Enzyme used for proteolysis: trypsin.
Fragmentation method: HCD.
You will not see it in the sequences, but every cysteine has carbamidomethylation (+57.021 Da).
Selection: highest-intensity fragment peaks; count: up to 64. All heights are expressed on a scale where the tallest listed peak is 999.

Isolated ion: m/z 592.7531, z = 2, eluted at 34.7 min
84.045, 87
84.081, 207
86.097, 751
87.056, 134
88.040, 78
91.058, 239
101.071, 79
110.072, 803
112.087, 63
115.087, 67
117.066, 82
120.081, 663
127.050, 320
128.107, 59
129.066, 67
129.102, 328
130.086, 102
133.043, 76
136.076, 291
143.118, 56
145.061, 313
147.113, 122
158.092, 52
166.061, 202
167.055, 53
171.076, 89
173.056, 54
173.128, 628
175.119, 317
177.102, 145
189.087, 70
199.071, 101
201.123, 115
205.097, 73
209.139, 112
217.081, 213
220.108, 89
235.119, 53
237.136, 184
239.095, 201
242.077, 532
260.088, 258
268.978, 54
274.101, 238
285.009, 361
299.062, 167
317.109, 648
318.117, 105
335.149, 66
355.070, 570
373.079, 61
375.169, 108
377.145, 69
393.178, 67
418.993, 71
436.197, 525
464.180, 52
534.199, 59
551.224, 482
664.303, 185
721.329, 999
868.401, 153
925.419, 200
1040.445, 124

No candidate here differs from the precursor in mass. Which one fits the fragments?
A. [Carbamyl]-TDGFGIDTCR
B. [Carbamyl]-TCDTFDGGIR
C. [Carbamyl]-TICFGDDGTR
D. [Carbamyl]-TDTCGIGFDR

A.

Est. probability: 99%
Marked peaks: y1 at 175.119; y2 at 335.149; y3 at 436.197; y4 at 551.224; y5 at 664.303; y6 at 721.329; y7 at 868.401; y8 at 925.419; y9 at 1040.445; b1 at 145.061; b2 at 260.088; b3 at 317.109; b4 at 464.180; y1-NH3 at 158.092; y4-NH3 at 534.199; b2-H2O at 242.077; a1 at 117.066; internal-DG at 173.056; internal-GF-CO at 177.102; internal-DT-CO at 189.087; internal-DT-H2O at 199.071; internal-GF at 205.097; internal-DT at 217.081; internal-DGFG at 377.145; L/I immonium at 86.097; D immonium at 88.040; R-NH3 immonium at 112.087; F immonium at 120.081; C(cam) immonium at 133.043